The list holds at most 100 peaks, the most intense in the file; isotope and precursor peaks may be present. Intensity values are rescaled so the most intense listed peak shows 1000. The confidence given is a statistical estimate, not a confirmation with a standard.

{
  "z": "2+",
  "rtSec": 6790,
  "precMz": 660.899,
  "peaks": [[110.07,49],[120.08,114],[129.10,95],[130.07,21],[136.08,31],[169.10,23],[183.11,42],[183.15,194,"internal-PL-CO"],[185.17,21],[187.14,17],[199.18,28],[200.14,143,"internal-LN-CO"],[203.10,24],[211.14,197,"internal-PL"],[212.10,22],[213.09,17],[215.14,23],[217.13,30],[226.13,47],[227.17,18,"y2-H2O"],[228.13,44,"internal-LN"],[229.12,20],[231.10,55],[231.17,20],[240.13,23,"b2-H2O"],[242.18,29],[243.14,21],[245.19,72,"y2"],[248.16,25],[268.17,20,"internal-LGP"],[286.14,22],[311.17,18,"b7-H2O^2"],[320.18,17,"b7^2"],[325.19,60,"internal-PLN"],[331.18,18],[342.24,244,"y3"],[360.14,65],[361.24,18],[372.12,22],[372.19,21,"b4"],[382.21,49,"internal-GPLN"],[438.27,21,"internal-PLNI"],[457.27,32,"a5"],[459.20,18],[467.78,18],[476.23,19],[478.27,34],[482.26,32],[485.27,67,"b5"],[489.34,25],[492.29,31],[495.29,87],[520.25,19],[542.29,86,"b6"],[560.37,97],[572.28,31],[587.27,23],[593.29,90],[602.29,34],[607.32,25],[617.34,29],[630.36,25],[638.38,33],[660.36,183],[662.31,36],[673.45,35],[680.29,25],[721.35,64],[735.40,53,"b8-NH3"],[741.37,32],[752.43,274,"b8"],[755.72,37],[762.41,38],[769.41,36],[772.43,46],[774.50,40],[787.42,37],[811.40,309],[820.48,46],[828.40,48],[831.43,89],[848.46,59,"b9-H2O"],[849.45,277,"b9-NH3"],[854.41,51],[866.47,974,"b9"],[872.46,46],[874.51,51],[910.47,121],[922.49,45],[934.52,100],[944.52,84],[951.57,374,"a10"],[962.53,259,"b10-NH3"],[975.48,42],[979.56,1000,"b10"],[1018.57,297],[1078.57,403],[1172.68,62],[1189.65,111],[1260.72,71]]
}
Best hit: KEGGLGPLNIPLL
Match confidence: almost certain
Modifications: none | Molecular formula: C61H105N15O17 | Monoisotopic mass: 1319.7813 Da | Share of listed intensity explained: 52% | Protein match: Peroxiredoxin-2 (Prdx2, Q61171) | Species: Mus musculus | Measured neutral mass: 1319.783 Da | Cleavage: one end was not made by the enzyme | Order not fixed by the main ion series: K1-G4

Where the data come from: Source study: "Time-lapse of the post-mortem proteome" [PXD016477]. The sample was taken from Mus musculus. Recorded for this sample: strain: CBB6F1; material: mandible (dentary); genotype: wild type; treatment: post-mortem at 21 °C; time: 24 h post-mortem. Cleavage enzyme: trypsin. The mass spectrometer used for acquisition was Q Exactive.